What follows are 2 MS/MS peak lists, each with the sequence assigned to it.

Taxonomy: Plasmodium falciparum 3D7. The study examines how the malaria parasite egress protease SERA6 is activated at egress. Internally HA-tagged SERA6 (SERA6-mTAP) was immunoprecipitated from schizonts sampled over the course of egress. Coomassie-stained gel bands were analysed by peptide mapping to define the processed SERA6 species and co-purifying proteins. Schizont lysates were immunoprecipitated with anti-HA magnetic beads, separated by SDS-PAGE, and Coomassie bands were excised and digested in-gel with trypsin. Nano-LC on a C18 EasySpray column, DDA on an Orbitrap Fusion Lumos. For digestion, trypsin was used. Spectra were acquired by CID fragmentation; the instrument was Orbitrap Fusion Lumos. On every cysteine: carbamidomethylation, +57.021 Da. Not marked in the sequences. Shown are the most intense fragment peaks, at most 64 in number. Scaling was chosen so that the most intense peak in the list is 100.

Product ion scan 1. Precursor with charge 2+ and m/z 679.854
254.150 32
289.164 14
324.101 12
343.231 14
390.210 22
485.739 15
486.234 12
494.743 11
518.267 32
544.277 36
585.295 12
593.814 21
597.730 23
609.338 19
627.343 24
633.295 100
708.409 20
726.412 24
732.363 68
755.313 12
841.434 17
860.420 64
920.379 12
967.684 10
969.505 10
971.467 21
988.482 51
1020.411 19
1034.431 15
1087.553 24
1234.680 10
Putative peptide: ATVVQQVDQTNR
How sure: secure
Other contenders: -
PTMs: none; Protein: Duffy binding-like merozoite surface protein (PF3D7_1035700, Q8IJ52); Residues: 495-506
Fragment ions:
y5 633.295
y6 732.363
y7 860.420
y8 988.482
y9^2 544.277
y4 518.267
b3-18 254.150
y9 1087.553
b6 627.343
b7 726.412
y3 390.210
y10^2 593.814
y8-17 971.467
b7-18 708.409
b6-18 609.338
b8 841.434
y8-18^2 485.739
y2 289.164
y10-17^2 585.295
y8-17^2 486.234
y8^2 494.743
b9 969.505

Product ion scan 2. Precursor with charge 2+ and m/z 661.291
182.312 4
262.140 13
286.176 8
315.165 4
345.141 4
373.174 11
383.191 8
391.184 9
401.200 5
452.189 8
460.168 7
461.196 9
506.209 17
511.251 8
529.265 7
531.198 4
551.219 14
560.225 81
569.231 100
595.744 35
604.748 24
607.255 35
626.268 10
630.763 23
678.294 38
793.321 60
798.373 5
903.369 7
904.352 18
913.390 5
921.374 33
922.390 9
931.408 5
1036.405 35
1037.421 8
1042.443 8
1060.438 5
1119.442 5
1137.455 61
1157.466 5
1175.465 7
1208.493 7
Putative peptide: LATDQDATDEDK
How sure: secure
Other contenders: -
PTMs: none; Protein: ABC transporter E family member 1, putative (PF3D7_1368200, Q8I6Z4); Residues: 348-359
Fragment ions:
y10^2 569.231
y10-18^2 560.225
y10 1137.455
y7 793.321
y6 678.294
y5 607.255
y11-18^2 595.744
y9 1036.405
y8 921.374
y11^2 604.748
y8-17 904.352
y4 506.209
y2 262.140
y3-18 373.174
b6-18 626.268
y3 391.184
y8^2 461.196
b4-18 383.191
b3 286.176
b5-18 511.251
y8-18^2 452.189
b10-18 1042.443
TDQD internal 460.168
b11 1175.465
b5 529.265
y8-18 903.369
y11 1208.493
b9-18 913.390
y10-18 1119.442
b9 931.408
b8-18 798.373
b10 1060.438
b11-18 1157.466
b4 401.200
TDQ internal 345.141